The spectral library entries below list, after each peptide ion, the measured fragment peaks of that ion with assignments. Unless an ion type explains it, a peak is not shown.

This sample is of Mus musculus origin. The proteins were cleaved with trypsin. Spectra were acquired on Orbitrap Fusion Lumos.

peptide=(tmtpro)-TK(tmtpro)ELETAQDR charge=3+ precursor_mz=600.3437
158.092 13 y1-17
175.119 100 y1
305.214 31 tag ion
406.262 12 b1
489.241 11 y4
590.287 39 y5
719.329 13 y6
832.413 34 y7
961.455 15 y8
967.606 21 b3
1080.689 19 b4
1209.729 30 b5
1292.768 10 b6-18
1310.780 19 b6
1381.815 13 b7
1624.889 33 b9
Match probability: 0.99

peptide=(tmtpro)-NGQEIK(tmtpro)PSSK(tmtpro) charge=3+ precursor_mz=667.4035
305.214 22 tag ion
419.257 11 b1
451.320 15 y1
538.353 8 y2
576.342 5 a3
604.337 14 b3
661.731 6 prec-17^3+
705.385 5 a4
722.437 100 y4
733.380 29 b4
818.469 7 a5
846.465 22 b5
1154.739 19 y5
1267.824 6 y6
1278.767 44 b6
1581.944 7 y9
Match probability: 0.99

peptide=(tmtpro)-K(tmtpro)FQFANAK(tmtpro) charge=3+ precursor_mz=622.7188
305.214 46 tag ion
369.261 27 b1^2+
442.795 17 b2^2+
451.319 100 y1
522.357 63 y2
636.400 41 y3
707.435 57 y4
982.564 19 y6
984.648 31 a3
1012.645 40 b3
1129.632 28 y7
1230.749 32 b5
1344.790 58 b6
Match probability: 0.99

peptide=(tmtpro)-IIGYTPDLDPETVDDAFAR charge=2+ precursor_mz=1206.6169
175.118 12 y1
229.129 4 y2-17
305.213 20 tag ion
390.303 28 a1
393.223 3 y3
418.298 59 b1
441.198 5 int PDLD
464.260 42 y4
531.381 24 b2
542.244 4 int PETVD
579.287 31 y5
588.403 17 b3
694.316 4 y6
723.472 8 a4
751.465 17 b4
852.515 14 b5
894.432 8 y8
1064.592 5 b7
1102.514 4 y10-18
1120.524 100 y10
1292.702 9 b9
1348.641 8 y12
1560.716 6 y14
Match probability: 0.99

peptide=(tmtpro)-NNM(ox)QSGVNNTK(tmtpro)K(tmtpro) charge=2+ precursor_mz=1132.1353
305.213 70 tag ion
419.255 67 b1
451.318 95 y1
505.303 47 a2
533.298 55 b2
616.334 36 b3-64
680.333 28 b3
744.391 47 b4-64
808.393 32 b4
831.425 27 b5-64
883.618 100 y2
888.440 27 b6-64
895.422 28 b5
952.440 26 b6
984.666 65 y3
987.514 42 b7-64
1051.510 36 b7
1098.706 49 y4
1101.562 32 b8-64
1165.561 25 b8
1212.747 99 y5
1368.834 55 y7
1455.869 84 y8
1748.937 28 b11-64
Match probability: 0.99